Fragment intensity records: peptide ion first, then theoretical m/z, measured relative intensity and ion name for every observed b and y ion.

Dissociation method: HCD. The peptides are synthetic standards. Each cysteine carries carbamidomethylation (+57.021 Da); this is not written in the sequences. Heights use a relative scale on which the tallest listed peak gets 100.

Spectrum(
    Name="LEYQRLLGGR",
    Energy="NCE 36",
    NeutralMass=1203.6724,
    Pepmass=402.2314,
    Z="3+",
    peaks={175.119: (12, "y1"), 232.140: (2, "y2"), 243.134: (3, "b2"), 289.162: (10, "y3"), 336.219: (2, "y6++"), 400.248: (5, "y7++"), 402.246: (100, "y4"), 481.780: (27, "y8++"), 515.330: (11, "y5"), 546.301: (17, "y9++"), 690.357: (1, "b5")}
)

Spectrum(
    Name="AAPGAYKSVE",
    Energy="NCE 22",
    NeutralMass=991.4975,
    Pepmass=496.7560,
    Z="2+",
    peaks={143.081: (2, "b2"), 148.060: (3, "y1"), 425.719: (100, "y8++"), 461.237: (1, "y9++"), 625.319: (1, "y5"), 753.378: (2, "y7"), 850.430: (5, "y8")}
)

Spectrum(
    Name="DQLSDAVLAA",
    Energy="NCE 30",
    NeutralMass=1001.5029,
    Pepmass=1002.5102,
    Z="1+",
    peaks={244.093: (100, "b2"), 357.177: (41, "b3"), 444.209: (28, "b4"), 559.236: (19, "b5"), 630.273: (86, "b6"), 729.341: (55, "b7"), 842.425: (12, "b8")}
)